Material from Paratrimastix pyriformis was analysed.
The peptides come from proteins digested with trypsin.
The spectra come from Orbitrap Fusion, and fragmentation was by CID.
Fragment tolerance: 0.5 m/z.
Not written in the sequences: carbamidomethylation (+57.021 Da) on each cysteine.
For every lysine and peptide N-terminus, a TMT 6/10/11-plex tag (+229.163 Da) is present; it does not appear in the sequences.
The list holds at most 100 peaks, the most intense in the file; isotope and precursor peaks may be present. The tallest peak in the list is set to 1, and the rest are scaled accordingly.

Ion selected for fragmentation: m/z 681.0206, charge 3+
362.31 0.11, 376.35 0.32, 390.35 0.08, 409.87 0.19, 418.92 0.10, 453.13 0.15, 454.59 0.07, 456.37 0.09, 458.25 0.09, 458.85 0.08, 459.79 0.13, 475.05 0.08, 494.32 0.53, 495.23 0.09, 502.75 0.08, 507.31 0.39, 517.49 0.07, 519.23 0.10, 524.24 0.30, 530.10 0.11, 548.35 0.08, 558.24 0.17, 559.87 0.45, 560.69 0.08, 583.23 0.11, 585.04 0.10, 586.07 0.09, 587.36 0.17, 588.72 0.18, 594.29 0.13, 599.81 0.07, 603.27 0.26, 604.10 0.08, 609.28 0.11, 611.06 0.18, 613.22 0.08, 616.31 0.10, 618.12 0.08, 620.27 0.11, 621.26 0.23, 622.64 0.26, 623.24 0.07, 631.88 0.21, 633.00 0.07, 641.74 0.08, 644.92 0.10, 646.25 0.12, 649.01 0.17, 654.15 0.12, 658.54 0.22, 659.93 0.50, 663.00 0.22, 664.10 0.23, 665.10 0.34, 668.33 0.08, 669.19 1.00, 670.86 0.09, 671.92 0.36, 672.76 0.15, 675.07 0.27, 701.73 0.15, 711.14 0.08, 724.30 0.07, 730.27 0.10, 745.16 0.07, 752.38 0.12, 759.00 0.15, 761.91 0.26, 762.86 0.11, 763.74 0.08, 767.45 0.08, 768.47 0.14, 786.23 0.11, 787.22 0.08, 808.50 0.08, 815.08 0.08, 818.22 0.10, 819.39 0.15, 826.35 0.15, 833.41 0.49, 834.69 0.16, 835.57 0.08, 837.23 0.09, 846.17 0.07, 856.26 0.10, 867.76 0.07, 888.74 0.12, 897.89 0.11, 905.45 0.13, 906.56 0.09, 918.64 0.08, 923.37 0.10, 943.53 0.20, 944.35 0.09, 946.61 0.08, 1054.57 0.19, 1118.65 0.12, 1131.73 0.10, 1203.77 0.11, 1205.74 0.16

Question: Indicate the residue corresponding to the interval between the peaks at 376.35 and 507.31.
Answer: Taking the difference yields 130.96, in agreement with methionine (M), residue mass 131.04.

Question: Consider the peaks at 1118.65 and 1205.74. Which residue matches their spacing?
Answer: Difference 87.09, in line with serine (S) (residue mass 87.03).

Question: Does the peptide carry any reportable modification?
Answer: No, nothing to report.

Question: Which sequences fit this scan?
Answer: QISTAGMEASGTGNMK (99%)

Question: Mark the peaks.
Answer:
376.35  y1+
390.35  y5++
507.31  y2+
524.24  b8++
558.24  b3+
559.87  b9++
603.27  b10++ or y3-H2O+
621.26  y3+
631.88  b11++
711.14  b13++
730.27  b5+
833.41  b15++
918.64  b7+
923.37  y7+
1118.65  b9+
1205.74  b10+

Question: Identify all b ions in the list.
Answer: b3, b5, b7, b8, b9, b10, b11, b13 and b15.

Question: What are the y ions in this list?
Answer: y1, y2, y3, y5 and y7.